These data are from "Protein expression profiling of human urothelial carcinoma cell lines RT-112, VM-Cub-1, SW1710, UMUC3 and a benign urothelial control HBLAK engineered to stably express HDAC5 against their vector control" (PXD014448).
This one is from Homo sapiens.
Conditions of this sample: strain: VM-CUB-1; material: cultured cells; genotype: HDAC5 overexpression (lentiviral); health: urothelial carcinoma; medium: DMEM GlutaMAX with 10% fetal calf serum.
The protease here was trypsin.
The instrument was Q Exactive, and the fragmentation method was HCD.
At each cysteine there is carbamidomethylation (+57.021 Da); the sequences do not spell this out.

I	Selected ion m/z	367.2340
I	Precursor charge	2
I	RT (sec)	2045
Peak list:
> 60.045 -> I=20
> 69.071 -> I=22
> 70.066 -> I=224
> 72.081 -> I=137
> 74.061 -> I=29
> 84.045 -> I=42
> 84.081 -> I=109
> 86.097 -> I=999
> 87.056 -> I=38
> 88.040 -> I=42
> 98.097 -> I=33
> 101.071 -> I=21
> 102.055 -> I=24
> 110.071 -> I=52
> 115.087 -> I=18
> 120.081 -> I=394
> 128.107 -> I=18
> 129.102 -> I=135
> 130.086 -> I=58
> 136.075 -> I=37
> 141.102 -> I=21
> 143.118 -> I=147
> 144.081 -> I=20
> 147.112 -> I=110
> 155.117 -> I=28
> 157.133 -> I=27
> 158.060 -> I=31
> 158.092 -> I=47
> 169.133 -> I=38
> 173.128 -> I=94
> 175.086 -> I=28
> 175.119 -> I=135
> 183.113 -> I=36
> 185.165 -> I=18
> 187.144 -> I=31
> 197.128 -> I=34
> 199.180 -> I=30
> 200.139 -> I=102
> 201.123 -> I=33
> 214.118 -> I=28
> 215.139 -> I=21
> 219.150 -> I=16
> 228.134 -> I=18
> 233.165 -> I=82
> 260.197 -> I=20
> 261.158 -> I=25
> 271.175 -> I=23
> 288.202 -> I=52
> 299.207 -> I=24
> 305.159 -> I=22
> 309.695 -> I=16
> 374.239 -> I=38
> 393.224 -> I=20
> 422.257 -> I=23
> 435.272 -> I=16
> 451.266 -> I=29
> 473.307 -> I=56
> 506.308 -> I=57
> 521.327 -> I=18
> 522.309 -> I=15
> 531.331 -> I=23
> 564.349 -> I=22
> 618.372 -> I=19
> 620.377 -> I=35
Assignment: LFVGGIK
Posterior probability: 0.70
Precursor neutral mass: 732.453 Da
Fragment annotation:
y1 147.112
y2 260.197
y4 374.239
y5 473.307
y6 620.377
b2 261.158
y1-H2O 129.102
y1-NH3 130.086
y3-H2O 299.207
a2 233.165
internal VGG 214.118
internal GGI 228.134
Imm-V 72.081
Imm-K-NH3 84.081
Imm-L/I 86.097
Imm-F 120.081